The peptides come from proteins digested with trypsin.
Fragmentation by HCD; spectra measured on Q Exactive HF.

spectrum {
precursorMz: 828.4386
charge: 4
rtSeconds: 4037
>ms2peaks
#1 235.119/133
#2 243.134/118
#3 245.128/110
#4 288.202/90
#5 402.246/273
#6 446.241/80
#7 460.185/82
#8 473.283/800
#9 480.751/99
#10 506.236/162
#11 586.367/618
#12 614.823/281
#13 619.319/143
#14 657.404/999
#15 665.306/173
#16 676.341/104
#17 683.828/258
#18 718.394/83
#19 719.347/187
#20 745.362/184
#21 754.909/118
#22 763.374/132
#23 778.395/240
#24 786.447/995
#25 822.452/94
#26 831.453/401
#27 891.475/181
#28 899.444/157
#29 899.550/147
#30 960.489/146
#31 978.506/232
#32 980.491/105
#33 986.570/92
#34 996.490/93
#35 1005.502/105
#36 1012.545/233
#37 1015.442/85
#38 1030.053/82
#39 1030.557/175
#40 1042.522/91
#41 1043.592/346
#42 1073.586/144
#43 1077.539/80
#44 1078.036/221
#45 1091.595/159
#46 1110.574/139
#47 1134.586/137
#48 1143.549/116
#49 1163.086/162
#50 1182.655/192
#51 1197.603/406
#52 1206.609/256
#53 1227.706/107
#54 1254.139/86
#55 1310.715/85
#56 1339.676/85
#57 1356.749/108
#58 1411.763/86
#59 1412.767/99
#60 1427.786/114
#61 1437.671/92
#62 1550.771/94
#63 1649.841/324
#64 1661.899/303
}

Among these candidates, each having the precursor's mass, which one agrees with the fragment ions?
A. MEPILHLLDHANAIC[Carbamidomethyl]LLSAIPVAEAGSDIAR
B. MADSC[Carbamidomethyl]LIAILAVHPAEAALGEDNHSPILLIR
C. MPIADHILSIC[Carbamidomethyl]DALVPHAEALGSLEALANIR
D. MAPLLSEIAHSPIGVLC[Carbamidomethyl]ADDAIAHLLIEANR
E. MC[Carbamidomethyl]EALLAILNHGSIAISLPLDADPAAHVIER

Candidate C.

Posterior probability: 0.99
Peak labels: y6 657.404, y7 786.447, y4 473.283, y5 586.367, b23-H2O(2+) 1197.603, y16(2+) 831.453, y10 1043.592, b15 1649.841, y16 1661.899, y3 402.246, b12(2+) 683.828, b23(2+) 1206.609, b7 778.395, b9 978.506, b20(2+) 1078.036, b13(2+) 719.347, b8 891.475, y20(2+) 1030.557, b6 665.306, int(PHAEA) 506.236, b22(2+) 1163.086, b10 1091.595, b9-H2O 960.489, b10-H2O 1073.586, int(PHAEAL) 619.319, y21(2+) 1110.574, b21(2+) 1134.586, int(PH) 235.119, int(LE) 243.134, y14 1427.786, y13 1356.749, y12 1227.706, b9-H2O(2+) 480.751, y16-H2O(2+) 822.452, b14 1550.771, y9 986.570, b19(2+) 1042.522, y2 288.202, b24-H2O(2+) 1254.139, int(IC[Carbamidomethyl]DA) 460.185, b8(2+) 446.241